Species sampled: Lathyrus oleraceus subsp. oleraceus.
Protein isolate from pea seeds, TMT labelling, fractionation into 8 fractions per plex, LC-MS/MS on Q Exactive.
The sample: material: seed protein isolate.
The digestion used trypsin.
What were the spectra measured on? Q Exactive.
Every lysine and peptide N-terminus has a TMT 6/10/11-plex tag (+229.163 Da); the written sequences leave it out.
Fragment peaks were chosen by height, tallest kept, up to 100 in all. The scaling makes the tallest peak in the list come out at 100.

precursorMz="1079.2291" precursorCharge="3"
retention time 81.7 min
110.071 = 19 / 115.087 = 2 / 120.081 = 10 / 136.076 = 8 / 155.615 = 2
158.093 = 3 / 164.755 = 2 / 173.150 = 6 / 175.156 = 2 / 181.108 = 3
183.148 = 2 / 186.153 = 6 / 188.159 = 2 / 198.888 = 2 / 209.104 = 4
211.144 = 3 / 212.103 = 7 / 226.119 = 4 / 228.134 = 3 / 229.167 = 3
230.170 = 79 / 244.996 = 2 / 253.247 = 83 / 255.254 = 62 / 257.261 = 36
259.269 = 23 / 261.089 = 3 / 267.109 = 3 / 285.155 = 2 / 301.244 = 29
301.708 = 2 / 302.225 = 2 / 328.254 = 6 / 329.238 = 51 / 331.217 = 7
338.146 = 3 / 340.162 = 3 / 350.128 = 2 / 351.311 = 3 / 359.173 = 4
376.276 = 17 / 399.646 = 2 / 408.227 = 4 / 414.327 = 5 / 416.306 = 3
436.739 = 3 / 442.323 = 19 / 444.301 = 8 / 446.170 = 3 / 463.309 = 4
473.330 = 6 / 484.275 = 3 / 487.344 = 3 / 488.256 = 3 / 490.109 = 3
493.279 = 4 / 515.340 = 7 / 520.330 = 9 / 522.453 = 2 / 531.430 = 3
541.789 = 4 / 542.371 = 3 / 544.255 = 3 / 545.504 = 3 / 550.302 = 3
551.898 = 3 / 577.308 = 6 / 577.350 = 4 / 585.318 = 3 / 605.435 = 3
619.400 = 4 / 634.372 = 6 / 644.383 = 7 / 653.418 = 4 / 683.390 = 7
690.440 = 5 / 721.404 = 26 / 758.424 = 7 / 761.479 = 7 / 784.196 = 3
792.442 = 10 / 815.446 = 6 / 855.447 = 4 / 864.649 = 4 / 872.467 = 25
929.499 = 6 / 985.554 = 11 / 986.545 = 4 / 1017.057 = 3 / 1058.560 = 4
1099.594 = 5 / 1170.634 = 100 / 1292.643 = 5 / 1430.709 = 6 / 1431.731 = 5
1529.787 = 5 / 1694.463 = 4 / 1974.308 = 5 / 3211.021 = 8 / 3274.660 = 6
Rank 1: TLAENGGLNAMEIISSLYAEHASGNSK
Reliability: confident, 99%
Modifications: only the fixed ones | Calculated monoisotopic mass: 3234.6596 Da | Error: +1.8 ppm | From protein: CCT-theta (KIW84_061193, A0A9D4W3Q5) | Position in protein: 455-481 | Protein's organism: Pisum sativum | Residues the ladder does not order: M11-E12, I13-L17, Y18-E20
Matched peaks:
376.276	y1
463.309	y2
577.350	y3
634.372	y4
721.404	y5
792.442	y6
929.499	y7
1292.643	y10
331.217	b1
444.301	b2
515.340	b3
644.383	b4
758.424	b5
815.446	b6
872.467	b7
985.554	b8
1099.594	b9
1170.634	b10
1430.709	b12
855.447	b7-NH3
416.306	a2
487.344	a3
228.134	int. GGL
285.155	int. GLN
338.146	int. AEH
446.170	int. NAME
110.071	imm H
136.076	imm Y
230.170	whole tag